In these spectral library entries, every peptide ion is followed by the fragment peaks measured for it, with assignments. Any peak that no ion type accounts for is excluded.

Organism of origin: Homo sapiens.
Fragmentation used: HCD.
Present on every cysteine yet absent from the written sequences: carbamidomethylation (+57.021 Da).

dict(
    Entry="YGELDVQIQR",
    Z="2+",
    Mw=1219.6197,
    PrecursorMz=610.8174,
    moz=[136.076, 159.076, 175.119, 187.071, 193.097, 221.092, 228.134, 229.118, 286.151, 300.156, 303.178, 322.140, 343.161, 350.135, 399.235, 415.182, 416.261, 456.245, 527.293, 544.320, 578.245, 643.388, 741.387, 758.415, 871.499, 1000.542, 1039.552, 1057.563],
    intensity=[100, 4, 24, 11, 14, 57, 5, 4, 9, 8, 16, 8, 8, 46, 5, 4, 21, 4, 7, 43, 4, 68, 5, 100, 58, 23, 4, 65],
    annotation=["Imm-Y", "internal GE-CO", "y(1)", "internal GE", "a(2)", "b(2)", "internal VQ", "internal LD", "y(2)-NH3", "internal GEL", "y(2)", "a(3)", "internal DVQ", "b(3)", "y(3)-NH3", "internal GELD", "y(3)", "internal LDVQ", "y(4)-NH3", "y(4)", "b(5)", "y(5)", "y(6)-NH3", "y(6)", "y(7)", "y(8)", "y(9)-H2O", "y(9)"]
)
ID confidence: 0.99